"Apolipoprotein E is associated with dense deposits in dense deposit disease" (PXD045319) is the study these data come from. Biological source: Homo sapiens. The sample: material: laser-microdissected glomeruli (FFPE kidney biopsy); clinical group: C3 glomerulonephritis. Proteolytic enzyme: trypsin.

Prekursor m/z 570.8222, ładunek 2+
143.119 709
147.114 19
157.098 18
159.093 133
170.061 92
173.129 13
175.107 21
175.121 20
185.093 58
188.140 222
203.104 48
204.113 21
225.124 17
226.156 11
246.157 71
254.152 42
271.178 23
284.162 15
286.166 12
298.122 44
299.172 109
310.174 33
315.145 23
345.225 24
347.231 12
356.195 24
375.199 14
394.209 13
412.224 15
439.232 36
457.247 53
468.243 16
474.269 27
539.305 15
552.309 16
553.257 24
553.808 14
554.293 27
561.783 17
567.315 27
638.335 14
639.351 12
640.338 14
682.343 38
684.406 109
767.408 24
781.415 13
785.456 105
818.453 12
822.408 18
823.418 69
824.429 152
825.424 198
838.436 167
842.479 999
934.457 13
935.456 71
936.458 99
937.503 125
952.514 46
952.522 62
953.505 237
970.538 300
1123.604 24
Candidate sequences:
* (cam)-LQGTLPVEAR (highly likely)
PTMs: carbamidomethylation on the N-terminus | Formula: C49H85N15O16 | Calculated monoisotopic mass: 1139.6299 Da | Explained intensity: 58% | Bonds covered: 9 of 9 | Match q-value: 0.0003 | Protein: Complement C5 (C5, P01031) | Location: 1129-1138
Fragment ions: y8 at 842.479; a1 at 143.119; y9 at 970.538; y9-NH3 at 953.505; y6 at 684.406; b2 at 299.172; y7 at 785.456; y2 at 246.157; y9-H2O at 952.522; b4 at 457.247; b4-H2O at 439.232; y5-NH3 at 554.293; y4 at 474.269; b3 at 356.195; a2 at 271.178; y1 at 175.121; y3 at 375.199; y5++ at 286.166